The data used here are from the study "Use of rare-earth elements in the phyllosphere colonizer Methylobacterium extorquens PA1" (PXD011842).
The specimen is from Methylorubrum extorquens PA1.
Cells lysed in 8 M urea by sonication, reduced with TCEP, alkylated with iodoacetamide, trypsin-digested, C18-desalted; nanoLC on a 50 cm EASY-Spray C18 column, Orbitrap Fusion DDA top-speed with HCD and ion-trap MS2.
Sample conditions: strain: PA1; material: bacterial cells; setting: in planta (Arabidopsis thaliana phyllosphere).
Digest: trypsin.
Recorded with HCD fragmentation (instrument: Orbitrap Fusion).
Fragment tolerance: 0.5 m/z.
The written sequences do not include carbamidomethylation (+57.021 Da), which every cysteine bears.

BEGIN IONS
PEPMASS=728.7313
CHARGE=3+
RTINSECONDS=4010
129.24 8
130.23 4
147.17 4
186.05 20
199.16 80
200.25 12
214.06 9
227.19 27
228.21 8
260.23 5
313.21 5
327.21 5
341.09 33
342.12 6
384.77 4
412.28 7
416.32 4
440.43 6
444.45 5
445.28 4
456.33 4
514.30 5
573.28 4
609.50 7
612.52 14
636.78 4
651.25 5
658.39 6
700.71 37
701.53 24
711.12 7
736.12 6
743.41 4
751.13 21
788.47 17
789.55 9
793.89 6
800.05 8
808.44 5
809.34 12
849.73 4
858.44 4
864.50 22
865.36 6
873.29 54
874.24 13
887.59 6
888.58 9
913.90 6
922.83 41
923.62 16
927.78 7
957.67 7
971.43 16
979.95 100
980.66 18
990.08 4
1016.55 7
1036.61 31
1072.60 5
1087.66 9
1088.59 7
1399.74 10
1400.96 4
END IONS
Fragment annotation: 147.17 (y1 +K), 260.23 (y2 +L), 573.28 (y5 +EAL), 788.47 (y8 +SGA), 887.59 (y9 +V), 1016.55 (y10 +E), 1087.66 (y11 +A), 1399.74 (y14 +PSK), 700.71 (y14++), 751.13 (y15++ +T), 808.44 (y16++ +D), 873.29 (y17++ +E), 922.83 (y18++ +V), 979.95 (y19++ +N), 227.19 (b2 +IL), 341.09 (b3 +N), 440.43 (b4 +V), 199.16 (a2), 313.21 (a3), 412.28 (a4), 789.55 (y8 M+1), 1088.59 (y11 M+1)
Candidate sequences: {"ILNVEDTPSKAEVSGAEALLK": 0.99}
Modifications: none
Monoisotopic mass: 2183.1685 Da
Matched intensity: 57%
Bond coverage: 13 of 20
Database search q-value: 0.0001
Source protein: Glutathione-dependent peroxiredoxin (BK022_06825, A0A1S1P7G3)
Taxon: Methylorubrum extorquens
Measured neutral mass: 2183.172 Da
Stretches of unproven order: P8-K10, S14-A16, E17-L19